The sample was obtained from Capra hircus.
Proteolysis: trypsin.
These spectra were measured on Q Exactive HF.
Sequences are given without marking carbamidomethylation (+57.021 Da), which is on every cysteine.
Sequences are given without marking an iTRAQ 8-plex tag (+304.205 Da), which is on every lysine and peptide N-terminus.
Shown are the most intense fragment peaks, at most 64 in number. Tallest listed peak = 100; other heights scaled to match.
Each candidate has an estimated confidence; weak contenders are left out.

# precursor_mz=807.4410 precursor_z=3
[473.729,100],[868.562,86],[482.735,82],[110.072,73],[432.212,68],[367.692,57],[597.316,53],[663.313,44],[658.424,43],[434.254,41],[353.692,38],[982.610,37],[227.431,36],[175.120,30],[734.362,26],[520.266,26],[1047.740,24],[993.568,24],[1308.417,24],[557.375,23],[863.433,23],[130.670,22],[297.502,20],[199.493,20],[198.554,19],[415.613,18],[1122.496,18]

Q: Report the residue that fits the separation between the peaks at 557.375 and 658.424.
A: The observed gap, 101.049, agrees with the residue mass of threonine (T), 101.048.

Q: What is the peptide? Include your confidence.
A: EYHETFVDINPLTGVILR
ID confidence: 0.99
Could also be: none

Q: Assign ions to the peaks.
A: 175.120 (y1) | 557.375 (y5) | 658.424 (y6) | 868.562 (y8) | 982.610 (y9) | 434.254 (b1) | 597.316 (b2) | 367.692 (b3++) | 863.433 (b4) | 432.212 (b4++) | 482.735 (b5++) | 663.313 (b8++) | 473.729 (b5-H2O++) | 110.072 (imm(H))